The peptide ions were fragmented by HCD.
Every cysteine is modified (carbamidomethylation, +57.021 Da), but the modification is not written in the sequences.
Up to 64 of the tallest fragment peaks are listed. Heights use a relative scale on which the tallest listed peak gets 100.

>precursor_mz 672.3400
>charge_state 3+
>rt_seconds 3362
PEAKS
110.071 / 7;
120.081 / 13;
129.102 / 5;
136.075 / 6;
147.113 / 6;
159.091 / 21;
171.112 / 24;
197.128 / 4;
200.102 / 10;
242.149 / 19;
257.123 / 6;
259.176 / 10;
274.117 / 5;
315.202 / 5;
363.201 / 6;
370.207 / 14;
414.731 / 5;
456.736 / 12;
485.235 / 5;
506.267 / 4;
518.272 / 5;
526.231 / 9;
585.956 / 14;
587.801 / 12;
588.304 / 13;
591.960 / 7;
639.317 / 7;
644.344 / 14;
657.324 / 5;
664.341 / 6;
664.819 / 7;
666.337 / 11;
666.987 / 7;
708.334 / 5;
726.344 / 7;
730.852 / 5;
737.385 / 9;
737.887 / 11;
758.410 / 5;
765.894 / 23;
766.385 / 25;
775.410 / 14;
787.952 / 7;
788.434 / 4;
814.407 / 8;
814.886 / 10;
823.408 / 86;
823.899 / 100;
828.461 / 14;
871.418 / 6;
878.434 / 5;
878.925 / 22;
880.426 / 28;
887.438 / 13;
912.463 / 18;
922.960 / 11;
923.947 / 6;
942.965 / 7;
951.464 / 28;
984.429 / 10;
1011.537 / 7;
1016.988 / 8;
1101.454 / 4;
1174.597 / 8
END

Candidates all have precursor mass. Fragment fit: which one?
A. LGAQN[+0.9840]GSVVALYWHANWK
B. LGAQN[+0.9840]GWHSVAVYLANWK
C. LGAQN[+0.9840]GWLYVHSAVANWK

Final answer: C, LGAQN[+0.9840]GWLYVHSAVANWK. Totals of matched b and y ions: 15 for A, 13 for B and 20 for C.

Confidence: 99%
Fragment assignments:
y1 147.113
y4 518.272
y7 775.410
y8 912.463
y8++ 456.736
y9 1011.537
y9++ 506.267
y10 1174.597
y10++ 587.801
y11++ 644.344
y12++ 737.385
y13++ 765.894
y14++ 823.408
y15++ 887.438
y15+++ 591.960
y16++ 922.960
y17++ 951.464
b2 171.112
b3 242.149
b4 370.207
b5 485.235
y1-H2O 129.102
y14-H2O++ 814.407
y15-H2O++ 878.434
y15-NH3++ 878.925
precursor-H2O+++ 666.337
internal-AQ 200.102
internal-GAQ 257.123
H immonium 110.071
Y immonium 136.075
W immonium 159.091
y10++ isotope 588.304
y12++ isotope 737.887